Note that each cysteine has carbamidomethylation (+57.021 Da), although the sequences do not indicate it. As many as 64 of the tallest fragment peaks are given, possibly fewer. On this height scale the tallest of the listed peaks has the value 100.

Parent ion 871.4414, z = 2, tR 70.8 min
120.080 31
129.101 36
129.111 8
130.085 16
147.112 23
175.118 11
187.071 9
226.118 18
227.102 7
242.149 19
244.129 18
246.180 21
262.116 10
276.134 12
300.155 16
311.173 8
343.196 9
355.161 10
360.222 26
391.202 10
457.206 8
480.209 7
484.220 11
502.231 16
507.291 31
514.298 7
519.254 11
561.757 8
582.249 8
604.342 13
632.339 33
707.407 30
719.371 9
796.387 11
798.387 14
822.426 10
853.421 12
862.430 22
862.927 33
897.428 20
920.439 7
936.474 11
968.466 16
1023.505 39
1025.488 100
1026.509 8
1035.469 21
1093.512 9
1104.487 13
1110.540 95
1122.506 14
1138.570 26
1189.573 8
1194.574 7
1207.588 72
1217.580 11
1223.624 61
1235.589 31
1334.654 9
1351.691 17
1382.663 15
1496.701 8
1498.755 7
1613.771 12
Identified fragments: 147.11 = y1 +K, 246.18 = y2 +V, 360.22 = y3 +N, 507.29 = y4 +F, 707.41 = y6 +SL, 822.43 = y7 +D, 936.47 = y8 +N, 1023.51 = y9 +S, 1110.54 = y10 +S, 1223.62 = y11 +L, 1351.69 = y12 +Q, 1498.76 = y13 +F, 1613.77 = y14 +D, 244.13 = b2 +KD, 391.20 = b3 +F, 519.25 = b4 +Q, 632.34 = b5 +L, 719.37 = b6 +S, 920.44 = b8 +SN, 1035.47 = b9 +D, 1122.51 = b10 +S, 561.76 = b10++, 1235.59 = b11 +L, 1382.66 = b12 +F, 1496.70 = b13 +N, 798.39 = b14++ +V, 129.10 = y1-H2O, 130.09 = y1-NH3, 343.20 = y3-NH3, 1093.51 = y10-NH3, 1334.65 = y12-NH3, 226.12 = b2-H2O, 227.10 = b2-NH3, 502.23 = b4-NH3, 1104.49 = b10-H2O, 1217.58 = b11-H2O, 604.34 = a5, 1207.59 = a11, 862.43 = precursor-H2O++, 862.93 = precursor-NH3++, 242.15 = int. QL, 262.12 = int. FN, 276.13 = int. FQ, 120.08 = F immonium
Rank 1: KDFQLSSNDSLFNVK
Est. probability: 0.99
Other possibilities: -
Chemical formula: C77H120N20O26
Calculated monoisotopic mass: 1740.8683 Da
Backbone bonds with an ion: 14 of 14
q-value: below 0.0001
Organism: Pisum sativum
Order not shown by the fragments: none

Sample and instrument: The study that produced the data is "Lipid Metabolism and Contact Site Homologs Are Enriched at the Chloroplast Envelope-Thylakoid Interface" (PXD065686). The origin of the sample is Lathyrus oleraceus. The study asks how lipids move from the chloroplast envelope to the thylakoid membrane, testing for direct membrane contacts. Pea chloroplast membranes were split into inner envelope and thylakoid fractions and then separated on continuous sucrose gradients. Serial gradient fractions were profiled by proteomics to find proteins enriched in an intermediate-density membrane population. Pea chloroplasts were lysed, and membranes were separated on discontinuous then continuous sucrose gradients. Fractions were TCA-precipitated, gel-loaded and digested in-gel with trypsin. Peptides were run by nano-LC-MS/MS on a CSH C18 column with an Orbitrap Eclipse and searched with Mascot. Experimental condition: material: chloroplast membrane fraction; extract: sucrose gradient membrane fraction, in-gel tryptic digest. enzyme=trypsin. Instrument for these spectra: Orbitrap Eclipse.